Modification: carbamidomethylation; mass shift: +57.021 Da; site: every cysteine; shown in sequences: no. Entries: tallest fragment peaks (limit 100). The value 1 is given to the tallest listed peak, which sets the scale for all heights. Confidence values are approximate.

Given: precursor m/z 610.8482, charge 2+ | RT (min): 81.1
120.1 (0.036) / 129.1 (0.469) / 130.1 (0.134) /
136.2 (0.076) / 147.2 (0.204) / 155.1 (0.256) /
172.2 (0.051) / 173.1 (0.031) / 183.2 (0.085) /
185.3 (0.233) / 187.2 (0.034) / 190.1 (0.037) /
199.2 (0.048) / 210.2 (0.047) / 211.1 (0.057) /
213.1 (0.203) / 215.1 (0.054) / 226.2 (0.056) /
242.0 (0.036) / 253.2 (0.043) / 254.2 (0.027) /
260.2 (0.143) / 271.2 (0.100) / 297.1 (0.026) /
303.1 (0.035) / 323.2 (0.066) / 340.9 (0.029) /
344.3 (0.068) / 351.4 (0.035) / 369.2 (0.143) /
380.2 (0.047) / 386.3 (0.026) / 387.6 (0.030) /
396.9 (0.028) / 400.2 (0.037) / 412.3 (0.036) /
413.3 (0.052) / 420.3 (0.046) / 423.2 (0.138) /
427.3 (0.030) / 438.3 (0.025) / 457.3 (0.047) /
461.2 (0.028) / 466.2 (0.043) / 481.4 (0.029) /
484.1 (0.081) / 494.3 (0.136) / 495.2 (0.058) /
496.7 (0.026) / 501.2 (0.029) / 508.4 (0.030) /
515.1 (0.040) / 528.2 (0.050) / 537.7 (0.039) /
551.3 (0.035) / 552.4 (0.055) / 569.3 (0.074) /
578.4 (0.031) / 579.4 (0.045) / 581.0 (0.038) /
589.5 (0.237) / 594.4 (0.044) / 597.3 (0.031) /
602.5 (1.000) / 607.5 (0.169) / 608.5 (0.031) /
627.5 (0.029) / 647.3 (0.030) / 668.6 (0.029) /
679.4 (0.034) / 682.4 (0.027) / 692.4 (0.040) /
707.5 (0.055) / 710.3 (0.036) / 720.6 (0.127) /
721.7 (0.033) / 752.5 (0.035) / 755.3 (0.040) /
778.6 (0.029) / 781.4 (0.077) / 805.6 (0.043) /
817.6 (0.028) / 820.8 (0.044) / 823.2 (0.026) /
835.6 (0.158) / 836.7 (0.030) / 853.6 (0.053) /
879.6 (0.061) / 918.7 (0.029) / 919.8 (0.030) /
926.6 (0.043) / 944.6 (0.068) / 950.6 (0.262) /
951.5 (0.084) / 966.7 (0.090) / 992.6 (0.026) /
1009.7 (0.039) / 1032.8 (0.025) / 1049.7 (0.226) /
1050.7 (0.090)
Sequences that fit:
1. (carb)-KVDDIIAYLK [85%]
2. something unlisted [15%]
PTMs: carbamylation on the N-terminus; Precursor mass error: +0.5 ppm; Share of listed intensity explained: 40%; Bond coverage: 9 of 9; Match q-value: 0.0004; Observed mass: 1219.682 Da; Order not fixed by the main ion series: none
Marked peaks: 147.2 (y1+), 260.2 (y2+), 423.2 (y3+), 494.3 (y4+), 607.5 (y5+), 720.6 (y6+), 835.6 (y7+), 950.6 (y8+), 1049.7 (y9+), 172.2 (b1+), 271.2 (b2+), 386.3 (b3+), 501.2 (b4+), 129.1 (y1-H2O+), 589.5 (y5-H2O+), 817.6 (y7-H2O+), 253.2 (b2-H2O+), 369.2 (b3-NH3+), 781.4 (b7-NH3+), 136.2 (immonium Y), 495.2 (y4+ isotope), 608.5 (y5+ isotope), 721.7 (y6+ isotope), 836.7 (y7+ isotope), 951.5 (y8+ isotope), 1050.7 (y9+ isotope)

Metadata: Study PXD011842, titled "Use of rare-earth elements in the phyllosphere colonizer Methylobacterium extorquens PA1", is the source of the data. Organism: Methylorubrum extorquens PA1. Sample conditions: strain: PA1; material: bacterial cells. The peptides result from digestion with trypsin. Spectra were recorded on Orbitrap Fusion using HCD fragmentation. Fragments were measured at unit resolution, so match them within 0.5 m/z.